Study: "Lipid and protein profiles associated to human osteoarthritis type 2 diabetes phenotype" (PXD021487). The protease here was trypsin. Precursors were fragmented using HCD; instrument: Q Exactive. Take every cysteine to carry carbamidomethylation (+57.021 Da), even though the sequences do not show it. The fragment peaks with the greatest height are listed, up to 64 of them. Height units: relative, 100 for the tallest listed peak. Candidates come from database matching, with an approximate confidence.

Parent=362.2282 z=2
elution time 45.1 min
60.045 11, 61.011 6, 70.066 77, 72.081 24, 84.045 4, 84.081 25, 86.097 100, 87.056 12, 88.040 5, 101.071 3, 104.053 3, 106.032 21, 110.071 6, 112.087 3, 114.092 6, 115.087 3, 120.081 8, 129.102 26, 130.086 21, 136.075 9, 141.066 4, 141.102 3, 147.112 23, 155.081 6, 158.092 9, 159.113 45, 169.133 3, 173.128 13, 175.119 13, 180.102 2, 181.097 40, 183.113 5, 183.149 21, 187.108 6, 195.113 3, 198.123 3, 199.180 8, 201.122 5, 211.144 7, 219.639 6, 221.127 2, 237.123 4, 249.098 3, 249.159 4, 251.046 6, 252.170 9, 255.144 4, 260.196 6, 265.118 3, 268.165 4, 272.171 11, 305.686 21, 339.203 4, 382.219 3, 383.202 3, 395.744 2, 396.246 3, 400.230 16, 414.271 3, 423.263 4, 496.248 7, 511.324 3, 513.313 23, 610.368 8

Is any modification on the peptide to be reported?
None.

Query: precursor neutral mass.
The expression (m/z − 1.00728) × 2 evaluates to 722.442 Da.

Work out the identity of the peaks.
175.119 (y(1)+), 272.171 (y(2)+), 513.313 (y(5)+), 610.368 (y(6)+), 305.686 (y(6)++), 211.144 (b(2)+), 268.165 (b(3)+), 158.092 (y(1)-NH3+), 255.144 (y(2)-NH3+), 183.149 (a(2)+), 339.203 (internal PGLA), 70.066 (P immonium), 86.097 (L/I immonium), 112.087 (R-NH3 immonium)

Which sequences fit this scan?
IPGLAPR
Confidence in the match: strong
Could also be: none

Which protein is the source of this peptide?
Protein Wnt-7b (WNT7B, P56706), residues 41 to 47; the same sequence is also encoded elsewhere (other genes: 1).

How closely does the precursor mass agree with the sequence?
Referenced to the computed m/z of 362.2292, the error is -2.8 ppm.

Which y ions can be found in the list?
y1, y2, y5 and y6.

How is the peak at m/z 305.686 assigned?
At m/z 305.686: y(6)++, corresponding to the last 6 residues (PGLAPR), charge 2+.